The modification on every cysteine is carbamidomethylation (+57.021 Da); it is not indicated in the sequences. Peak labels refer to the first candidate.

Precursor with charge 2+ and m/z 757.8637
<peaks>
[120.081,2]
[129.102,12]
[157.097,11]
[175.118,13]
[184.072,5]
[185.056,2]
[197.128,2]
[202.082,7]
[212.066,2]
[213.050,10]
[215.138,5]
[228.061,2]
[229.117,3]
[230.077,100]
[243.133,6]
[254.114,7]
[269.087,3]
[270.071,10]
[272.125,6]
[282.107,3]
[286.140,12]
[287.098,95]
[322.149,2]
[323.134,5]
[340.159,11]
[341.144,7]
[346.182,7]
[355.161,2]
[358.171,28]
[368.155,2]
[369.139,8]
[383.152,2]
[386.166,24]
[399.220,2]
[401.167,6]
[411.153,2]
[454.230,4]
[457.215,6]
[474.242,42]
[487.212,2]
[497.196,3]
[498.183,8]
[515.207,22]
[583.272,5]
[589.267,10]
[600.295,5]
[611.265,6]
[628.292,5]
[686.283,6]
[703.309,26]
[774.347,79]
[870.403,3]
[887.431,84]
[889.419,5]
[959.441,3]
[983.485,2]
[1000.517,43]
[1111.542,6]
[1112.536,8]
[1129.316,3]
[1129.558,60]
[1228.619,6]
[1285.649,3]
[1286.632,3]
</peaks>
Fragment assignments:
ion	m/z
int GV-CO	129.102
int GV	157.097
y1	175.118
a2	202.082
b2-H2O	212.066
b2-NH3	213.050
int EI-CO	215.138
int VE	229.117
b2	230.077
int EI	243.133
b3-H2O	269.087
b3-NH3	270.071
int DGV	272.125
int GVE	286.140
b3	287.098
y3	346.182
a4	358.171
b4-H2O	368.155
b4-NH3	369.139
b4	386.166
int GVEI	399.220
int DGVE	401.167
y4-NH3	457.215
y4	474.242
a5	487.212
b5-H2O	497.196
b5-NH3	498.183
b5	515.207
y5	589.267
a6	600.295
b6-NH3	611.265
b6	628.292
y6-NH3	686.283
y6	703.309
y7	774.347
y8-NH3	870.403
y8	887.431
y9-NH3	983.485
y9	1000.517
y10-H2O	1111.542
y10-NH3	1112.536
y10	1129.558
y11	1228.619
y12	1285.649
Ranking:
1. NDGVEIIANDQGNR: almost certain
Modified residues: none | Explained intensity: 91% | Bond coverage: 11 of 13 | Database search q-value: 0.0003 | Neutral mass: 1513.713 Da

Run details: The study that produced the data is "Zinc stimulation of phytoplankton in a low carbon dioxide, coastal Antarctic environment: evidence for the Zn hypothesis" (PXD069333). Shipboard incubation experiments with natural coastal Antarctic phytoplankton communities tested whether zinc, iron and vitamin B12 limit growth. Seawater was amended with iron, zinc, B12, combinations, or the iron chelator desferrioxamine B, and the biomass was analysed by metaproteomics to detect zinc and iron stress proteins. Recorded for this sample: organism: marine phytoplankton community (marine metagenome); material: seawater particulate biomass on GFF filter; setting: coastal Antarctic surface ocean, shipboard incubation. Proteolysis: trypsin. Measured on Orbitrap Fusion.